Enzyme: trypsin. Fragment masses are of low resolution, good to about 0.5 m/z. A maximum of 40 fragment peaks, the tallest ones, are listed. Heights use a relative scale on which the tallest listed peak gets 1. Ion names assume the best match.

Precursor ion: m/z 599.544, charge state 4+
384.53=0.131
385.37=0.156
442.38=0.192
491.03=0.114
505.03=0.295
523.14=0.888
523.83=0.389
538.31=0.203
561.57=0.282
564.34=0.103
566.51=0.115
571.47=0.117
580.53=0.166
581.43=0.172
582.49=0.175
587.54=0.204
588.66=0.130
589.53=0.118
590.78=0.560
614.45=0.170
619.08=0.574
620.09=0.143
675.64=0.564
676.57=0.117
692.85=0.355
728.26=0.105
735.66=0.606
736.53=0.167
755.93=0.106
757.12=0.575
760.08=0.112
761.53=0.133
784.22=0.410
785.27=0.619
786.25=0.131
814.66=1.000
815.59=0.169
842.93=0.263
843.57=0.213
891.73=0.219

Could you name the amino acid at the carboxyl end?
It is lysine (K).

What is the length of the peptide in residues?
Number of residues: 20.

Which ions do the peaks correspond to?
619.08 is y10++, 675.64 is y11++, 757.12 is y12++, 814.66 is y13++, 842.93 is y14++, 891.73 is y15++, 761.53 is y19+++, 614.45 is b5, 442.38 is b8++, 523.83 is b9++, 580.53 is b10++, 760.08 is b13++, 571.47 is b10-H2O++, 505.03 is y8++ or y12+++

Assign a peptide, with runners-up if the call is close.
LKEENPGDYLDLMNDIEMKK (0.99)

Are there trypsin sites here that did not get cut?
Yes: after K2 and K19 (2 in all).

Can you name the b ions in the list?
b5, b8, b9, b10 and b13.

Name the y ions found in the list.
y10, y11, y12, y13, y14, y15 and y19.

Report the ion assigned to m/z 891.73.
Identity of m/z 891.73: y15++ - the last 15 residues (PGDYLDLMNDIEMKK), charge 2+.